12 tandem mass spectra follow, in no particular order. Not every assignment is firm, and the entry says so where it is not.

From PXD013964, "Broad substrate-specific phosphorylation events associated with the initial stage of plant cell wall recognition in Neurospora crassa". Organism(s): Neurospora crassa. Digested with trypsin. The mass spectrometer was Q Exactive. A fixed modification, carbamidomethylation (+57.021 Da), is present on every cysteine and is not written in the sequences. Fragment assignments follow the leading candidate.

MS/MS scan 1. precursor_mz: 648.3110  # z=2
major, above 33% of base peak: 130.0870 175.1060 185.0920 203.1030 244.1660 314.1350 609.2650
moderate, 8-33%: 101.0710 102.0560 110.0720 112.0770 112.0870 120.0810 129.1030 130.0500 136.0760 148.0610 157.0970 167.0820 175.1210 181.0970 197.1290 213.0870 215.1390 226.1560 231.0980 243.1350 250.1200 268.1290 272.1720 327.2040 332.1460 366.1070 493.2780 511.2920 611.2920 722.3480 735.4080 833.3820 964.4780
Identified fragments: y(2) = 244.1660, y(5) = 609.2650, y(6) = 722.3480, y(8) = 964.4780, b(2) = 203.1030, b(3) = 332.1460, y(1)-H2O = 129.1030, y(1)-NH3 = 130.0870, y(2)-H2O = 226.1560, y(3)-H3PO4 = 327.2040, y(5)-H3PO4 = 511.2920, y(7)-H2O = 833.3820, b(2)-H2O = 185.0920, b(3)-H2O = 314.1350, a(2) = 175.1060, internal TE-H2O = 213.0870, internal EI-CO = 215.1390, internal TE = 231.0980, internal EI = 243.1350, internal PST[Phospho] = 366.1070, imm. E = 102.0560
Proposed sequence: TTEIELPST[Phospho]PK (good) / TTEIELPS[Phospho]TPK (speculative)

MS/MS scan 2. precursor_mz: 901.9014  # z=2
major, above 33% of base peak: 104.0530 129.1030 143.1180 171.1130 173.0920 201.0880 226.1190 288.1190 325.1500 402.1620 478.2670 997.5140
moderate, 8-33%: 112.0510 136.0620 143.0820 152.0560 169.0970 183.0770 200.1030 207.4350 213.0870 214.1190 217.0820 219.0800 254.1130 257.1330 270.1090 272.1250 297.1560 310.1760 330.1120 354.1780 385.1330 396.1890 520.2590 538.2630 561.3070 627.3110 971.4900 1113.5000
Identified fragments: y(2) = 310.1760, y(4) = 478.2670, y(10) = 1113.5000, b(2) = 171.1130, y(1)-H2O = 129.1030, y(5)-H3PO4 = 561.3070, a(2) = 143.1180, internal SEA-H2O = 270.1090, internal SEA = 288.1190, internal PQGA = 354.1780, imm. M = 104.0530
Proposed sequence: AVMSEATPQGATT[Phospho]PAYK (good)

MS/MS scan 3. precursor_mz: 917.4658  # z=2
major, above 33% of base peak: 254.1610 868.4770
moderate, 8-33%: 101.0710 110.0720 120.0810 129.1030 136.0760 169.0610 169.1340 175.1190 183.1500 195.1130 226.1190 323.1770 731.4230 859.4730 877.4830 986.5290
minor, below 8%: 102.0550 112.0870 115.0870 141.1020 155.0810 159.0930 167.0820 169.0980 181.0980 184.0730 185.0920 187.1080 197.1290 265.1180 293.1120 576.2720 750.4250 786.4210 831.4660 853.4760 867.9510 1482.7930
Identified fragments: y(1) = 175.1190, y(5) = 576.2720, y(9) = 986.5290, b(2) = 254.1610, y(15)-H3PO4 = 1482.7930, b(3)-H3PO4 = 323.1770, b(8)-H3PO4 = 750.4250, parent-H3PO4²⁺ = 868.4770, internal PV-CO = 169.1340, internal PV = 197.1290, imm. Q = 101.0710, imm. E = 102.0550, imm. R-NH3 = 112.0870
Proposed sequence: RPS[Phospho]SGGILPVTIGSQER (fair) / RPSS[Phospho]GGILPVTIGSQER (speculative)

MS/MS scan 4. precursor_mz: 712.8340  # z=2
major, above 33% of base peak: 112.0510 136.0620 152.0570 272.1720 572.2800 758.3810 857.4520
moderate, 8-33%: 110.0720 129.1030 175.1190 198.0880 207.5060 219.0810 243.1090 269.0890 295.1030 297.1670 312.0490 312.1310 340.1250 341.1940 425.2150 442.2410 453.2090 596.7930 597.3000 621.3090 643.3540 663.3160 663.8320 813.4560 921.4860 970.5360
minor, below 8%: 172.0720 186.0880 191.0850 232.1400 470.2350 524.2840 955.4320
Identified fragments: y(1) = 175.1190, y(2) = 272.1720, y(8) = 955.4320, b(3) = 186.0880, b(4) = 243.1090, b(6) = 470.2350, y(3)-H3PO4 = 341.1940, y(6)-H3PO4 = 643.3540, y(7)-H3PO4 = 758.3810, y(8)-H3PO4 = 857.4520, y(9)-H3PO4 = 970.5360, b(5)-NH3 = 340.1250, b(6)-NH3 = 453.2090, a(6) = 442.2410, internal GN = 172.0720
Proposed sequence: GGAGNIVDSSKS[Phospho]PR (good)

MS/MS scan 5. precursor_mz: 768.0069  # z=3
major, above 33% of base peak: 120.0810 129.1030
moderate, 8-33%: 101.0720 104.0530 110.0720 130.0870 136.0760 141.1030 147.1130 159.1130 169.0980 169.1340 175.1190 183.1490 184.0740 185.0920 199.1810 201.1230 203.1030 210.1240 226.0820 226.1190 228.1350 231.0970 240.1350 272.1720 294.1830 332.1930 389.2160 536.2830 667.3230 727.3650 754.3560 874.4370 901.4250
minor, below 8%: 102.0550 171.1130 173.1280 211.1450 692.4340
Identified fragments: y(1) = 147.1130, y(4) = 332.1930, y(5) = 389.2160, y(6) = 536.2830, y(7) = 667.3230, y(8) = 754.3560, y(9) = 901.4250, b(2) = 231.0970, b(7) = 727.3650, b(8) = 874.4370, y(1)-H2O = 129.1030, y(1)-NH3 = 130.0870, y(2)-NH3 = 201.1230, a(2) = 203.1030, internal PA-CO = 141.1030, internal PA = 169.0980, internal PAA = 240.1350, imm. E = 102.0550, imm. M = 104.0530, imm. F = 120.0810
Proposed sequence: TEEKPAAFSSSS[Phospho]VFSMFGGGAK (speculative) / TEEKPAAFSS[Phospho]SSVFSMFGGGAK (speculative) / TEEKPAAFSSS[Phospho]SVFSMFGGGAK (speculative) / TEEKPAAFS[Phospho]SSSVFSMFGGGAK (speculative)

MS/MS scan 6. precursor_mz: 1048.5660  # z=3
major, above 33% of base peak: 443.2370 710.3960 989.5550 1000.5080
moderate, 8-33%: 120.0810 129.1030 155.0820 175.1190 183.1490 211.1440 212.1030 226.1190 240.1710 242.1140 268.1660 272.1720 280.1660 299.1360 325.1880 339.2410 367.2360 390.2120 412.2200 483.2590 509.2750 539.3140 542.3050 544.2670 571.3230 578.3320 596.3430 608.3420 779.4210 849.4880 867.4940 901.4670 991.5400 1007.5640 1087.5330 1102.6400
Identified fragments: y(1) = 175.1190, y(2) = 272.1720, y(4) = 443.2370, y(5) = 542.3050, y(7) = 710.3960, y(10) = 1087.5330, y(10)²⁺ = 544.2670, b(5) = 483.2590, b(6) = 596.3430, b(9) = 867.4940, y(8)-H3PO4 = 779.4210, y(8)-H3PO4²⁺ = 390.2120, y(10)-H3PO4 = 989.5550, y(11)-H3PO4 = 1102.6400, b(6)-H2O = 578.3320, b(9)-H2O = 849.4880, internal PG = 155.0820, internal LP-CO = 183.1490, internal LP = 211.1440, internal PN = 212.1030, internal SPG = 242.1140, internal PGI = 268.1660, internal GSPG = 299.1360, internal PNI = 325.1880, internal PGIV = 367.2360, internal PNIS = 412.2200, internal PGSPGI = 509.2750
Proposed sequence: VATPNISALPLSPGSPGIVTAIPLS[Phospho]PAVGNPR (good)

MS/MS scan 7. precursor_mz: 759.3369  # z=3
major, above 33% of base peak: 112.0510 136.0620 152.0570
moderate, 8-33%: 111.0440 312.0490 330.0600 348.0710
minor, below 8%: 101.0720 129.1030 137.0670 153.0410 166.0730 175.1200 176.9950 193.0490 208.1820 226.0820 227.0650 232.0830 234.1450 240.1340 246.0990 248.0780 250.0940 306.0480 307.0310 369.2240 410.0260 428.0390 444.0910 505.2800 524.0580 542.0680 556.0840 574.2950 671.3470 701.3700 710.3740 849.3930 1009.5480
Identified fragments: y(2) = 234.1450, y(8) = 849.3930, y(1)-H2O = 129.1030, b(7)-H2O = 671.3470, imm. Q = 101.0720
Proposed sequence: RVSGTSTQDQS[Phospho]TVGEKDGESK (speculative) / RVS[Phospho]GTSTQDQSTVGEKDGESK (speculative) / RVSGTS[Phospho]TQDQSTVGEKDGESK (speculative) / RVSGTSTQDQST[Phospho]VGEKDGESK (speculative)

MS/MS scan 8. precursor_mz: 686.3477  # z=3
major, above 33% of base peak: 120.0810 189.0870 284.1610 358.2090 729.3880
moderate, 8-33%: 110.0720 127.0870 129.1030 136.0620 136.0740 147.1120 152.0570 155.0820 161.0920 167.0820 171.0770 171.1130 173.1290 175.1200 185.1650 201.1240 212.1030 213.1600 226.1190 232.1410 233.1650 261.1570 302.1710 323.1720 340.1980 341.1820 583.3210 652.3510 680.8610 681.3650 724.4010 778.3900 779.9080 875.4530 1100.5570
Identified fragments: y(1) = 147.1120, y(2) = 261.1570, y(3) = 358.2090, y(5) = 583.3210, b(2) = 189.0870, b(3) = 302.1710, y(1)-H2O = 129.1030, y(3)-H2O = 340.1980, y(3)-NH3 = 341.1820, y(13)-H3PO4²⁺ = 680.8610, y(14)-H3PO4²⁺ = 729.3880, y(15)-H3PO4²⁺ = 779.9080, b(2)-H2O = 171.0770, b(3)-H2O = 284.1610, a(2) = 161.0920, internal PG-CO = 127.0870, internal PG = 155.0820, internal SL-CO = 173.1290, internal LV-CO = 185.1650, internal SL = 201.1240, internal PN = 212.1030, internal LV = 213.1600, internal PQ = 226.1190, internal PQP = 323.1720, imm. F = 120.0810, y(13)-H3PO4²⁺ M+1 = 681.3650
Proposed sequence: TSLVTPGPPGRFPS[Phospho]PQPNK (firm)

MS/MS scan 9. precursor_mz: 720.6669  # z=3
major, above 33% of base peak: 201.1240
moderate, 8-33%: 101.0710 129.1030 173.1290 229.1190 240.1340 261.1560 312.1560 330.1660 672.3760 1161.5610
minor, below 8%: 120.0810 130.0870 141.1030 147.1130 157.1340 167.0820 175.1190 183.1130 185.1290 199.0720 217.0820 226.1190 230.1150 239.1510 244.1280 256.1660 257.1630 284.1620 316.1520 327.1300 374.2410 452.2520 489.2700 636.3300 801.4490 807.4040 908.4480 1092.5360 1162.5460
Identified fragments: y(1) = 147.1130, y(2) = 261.1560, y(3) = 374.2410, y(4) = 489.2700, y(5) = 636.3300, y(7) = 807.4040, y(8) = 908.4480, y(10) = 1092.5360, b(2) = 229.1190, b(3) = 330.1660, y(1)-H2O = 129.1030, y(1)-NH3 = 130.0870, y(2)-NH3 = 244.1280, y(11)-H3PO4 = 1161.5610, b(3)-H2O = 312.1560, a(2) = 201.1240, internal DT-H2O = 199.0720, internal DT = 217.0820, internal TQ = 230.1150, internal QK = 257.1630, internal TVD = 316.1520, imm. Q = 101.0710, imm. F = 120.0810
Proposed sequence: DLTVDTQKS[Phospho]PSTGNFDINK (good)

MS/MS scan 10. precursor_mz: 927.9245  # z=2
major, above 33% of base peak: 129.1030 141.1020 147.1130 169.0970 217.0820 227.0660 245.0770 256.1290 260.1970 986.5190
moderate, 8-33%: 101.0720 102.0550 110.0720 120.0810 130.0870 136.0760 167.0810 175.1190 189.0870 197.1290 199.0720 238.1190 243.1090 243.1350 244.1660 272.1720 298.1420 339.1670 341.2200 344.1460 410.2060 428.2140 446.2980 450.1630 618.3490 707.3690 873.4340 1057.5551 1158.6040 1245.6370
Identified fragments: y(1) = 147.1130, y(2) = 260.1970, y(4) = 446.2980, y(6) = 618.3490, b(2) = 245.0770, b(3) = 344.1460, y(1)-H2O = 129.1030, y(1)-NH3 = 130.0870, y(9)-H3PO4 = 873.4340, y(10)-H3PO4 = 986.5190, y(11)-H3PO4 = 1057.5551, y(12)-H3PO4 = 1158.6040, y(13)-H3PO4 = 1245.6370, y(15)-H3PO4²⁺ = 707.3690, b(2)-H2O = 227.0660, a(1) = 102.0550, a(2) = 217.0820, internal PA-CO = 141.1020, internal PA = 169.0970, internal ST = 189.0870, internal VP = 197.1290, internal PAS-H2O = 238.1190, internal PAS = 256.1290, internal PASTA = 428.2140
Proposed sequence: EDVPASTALS[Phospho]ADGDSVLK (firm)

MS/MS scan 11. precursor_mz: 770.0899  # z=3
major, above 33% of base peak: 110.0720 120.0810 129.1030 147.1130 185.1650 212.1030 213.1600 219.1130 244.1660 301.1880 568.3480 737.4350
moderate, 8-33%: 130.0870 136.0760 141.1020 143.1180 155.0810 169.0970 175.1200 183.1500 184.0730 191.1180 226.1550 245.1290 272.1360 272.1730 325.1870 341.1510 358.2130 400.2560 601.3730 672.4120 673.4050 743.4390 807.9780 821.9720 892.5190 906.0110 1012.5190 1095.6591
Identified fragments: y(1) = 147.1130, y(2) = 244.1660, y(3) = 301.1880, y(4) = 400.2560, y(6) = 568.3480, b(2) = 272.1360, y(1)-H2O = 129.1030, y(1)-NH3 = 130.0870, y(2)-H2O = 226.1550, b(15)-H3PO4²⁺ = 821.9720, parent-H3PO4³⁺ = 737.4350, internal PAVG = 325.1870
Proposed sequence: RDSIIRPANLLNS[Phospho]PIPAVGPK (good)

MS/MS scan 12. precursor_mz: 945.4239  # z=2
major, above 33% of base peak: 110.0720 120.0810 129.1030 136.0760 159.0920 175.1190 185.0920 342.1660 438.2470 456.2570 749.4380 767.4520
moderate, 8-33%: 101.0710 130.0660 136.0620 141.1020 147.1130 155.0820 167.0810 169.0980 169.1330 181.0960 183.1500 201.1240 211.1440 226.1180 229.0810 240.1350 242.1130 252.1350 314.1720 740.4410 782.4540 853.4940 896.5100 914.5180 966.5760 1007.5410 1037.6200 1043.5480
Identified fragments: y(1) = 175.1190, y(4) = 456.2570, y(7) = 767.4520, y(8) = 914.5180, y(9) = 1043.5480, y(4)-H2O = 438.2470, y(7)-H2O = 749.4380, y(8)-H2O = 896.5100, internal PS-H2O = 167.0810, internal PL-CO = 183.1500, internal PS = 185.0920, internal PL = 211.1440, imm. F = 120.0810, imm. Y = 136.0760, imm. W = 159.0920
Proposed sequence: WSTT[Phospho]GAYEFPLTPPSR (tentative) / WS[Phospho]TTGAYEFPLTPPSR (speculative) / WST[Phospho]TGAYEFPLTPPSR (speculative) / WSTTGAY[Phospho]EFPLTPPSR (speculative)